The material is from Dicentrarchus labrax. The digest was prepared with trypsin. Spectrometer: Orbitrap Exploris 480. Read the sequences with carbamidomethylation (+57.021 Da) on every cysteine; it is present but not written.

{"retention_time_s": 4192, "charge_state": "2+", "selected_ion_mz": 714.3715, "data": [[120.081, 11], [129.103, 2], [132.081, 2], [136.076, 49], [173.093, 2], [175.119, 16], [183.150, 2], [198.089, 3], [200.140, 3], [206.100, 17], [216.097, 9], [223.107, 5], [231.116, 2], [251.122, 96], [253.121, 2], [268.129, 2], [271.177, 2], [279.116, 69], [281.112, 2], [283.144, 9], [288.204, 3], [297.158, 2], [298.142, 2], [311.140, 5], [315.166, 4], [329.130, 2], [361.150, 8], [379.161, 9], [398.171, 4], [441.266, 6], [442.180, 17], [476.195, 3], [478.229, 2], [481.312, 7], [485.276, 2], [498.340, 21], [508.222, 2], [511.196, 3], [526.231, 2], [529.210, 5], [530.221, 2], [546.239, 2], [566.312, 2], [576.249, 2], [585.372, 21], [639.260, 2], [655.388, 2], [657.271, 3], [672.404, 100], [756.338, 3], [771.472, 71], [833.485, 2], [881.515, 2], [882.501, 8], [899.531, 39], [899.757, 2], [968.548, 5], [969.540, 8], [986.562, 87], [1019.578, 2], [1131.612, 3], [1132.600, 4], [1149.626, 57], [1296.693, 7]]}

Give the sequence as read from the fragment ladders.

Precursor m/z 714.3715 at 2+ works out to 1426.728 Da neutral mass.

y series, read from the C-terminus, starting from water plus a proton (19.018):
y1 175.119: +156.101 = R
y2 288.204: +113.085 = L/I
y4 498.340: +210.136 = a gap (could be L/I + P, in either order)
y5 585.372: +87.032 = S
y6 672.404: +87.032 = S
y7 771.472: +99.068 = V
y8 899.531: +128.059 = Q
y9 986.562: +87.031 = S
y10 1149.626: +163.064 = Y
y11 1296.693: +147.067 = F
From the last y ion to the intact peptide (MH+): 131.04 = M

The b-ion series, read from the N-terminus, with a start of 1.007 (one proton):
b2 279.116: +278.109 = a gap (could be D + Y, or F + M, in either order)
b3 442.180: +163.064 = Y
b4 529.210: +87.030 = S
b5 657.271: +128.061 = Q
b6 756.338: +99.067 = V

These singly charged ions give only part of the sequence: MFYSQVSS[gap 210.136]LR. Each L may be isoleucine.

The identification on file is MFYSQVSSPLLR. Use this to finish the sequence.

210.136: PL, 210.137 by calculation
Total: 1426.728 Da calculated, 1426.728 Da from the precursor.

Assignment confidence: 0.99
Peaks accounted for: 120.081 = imm. F; 136.076 = imm. Y; 175.119 = y1; 198.089 = int. SQ-H2O; 216.097 = int. SQ; 251.122 = a2; 271.177 = y2-NH3; 279.116 = b2; 283.144 = int. FY-CO; 288.204 = y2; 297.158 = int. SQV-H2O; 311.140 = int. FY; 315.166 = int. SQV; 361.150 = int. YSQ-H2O; 379.161 = int. YSQ; 398.171 = int. FYS; 441.266 = y8-H2O^2+; 442.180 = b3; 478.229 = int. YSQV; 481.312 = y4-NH3; 485.276 = y9-NH3^2+; 498.340 = y4; 511.196 = b4-H2O; 526.231 = int. FYSQ; 529.210 = b4; 566.312 = y10-H2O^2+; 585.372 = y5; 639.260 = b5-H2O; 657.271 = b5; 672.404 = y6; 756.338 = b6; 771.472 = y7; 881.515 = y8-H2O; 882.501 = y8-NH3; 899.531 = y8; 968.548 = y9-H2O; 969.540 = y9-NH3; 986.562 = y9; 1131.612 = y10-H2O; 1132.600 = y10-NH3; 1149.626 = y10; 1296.693 = y11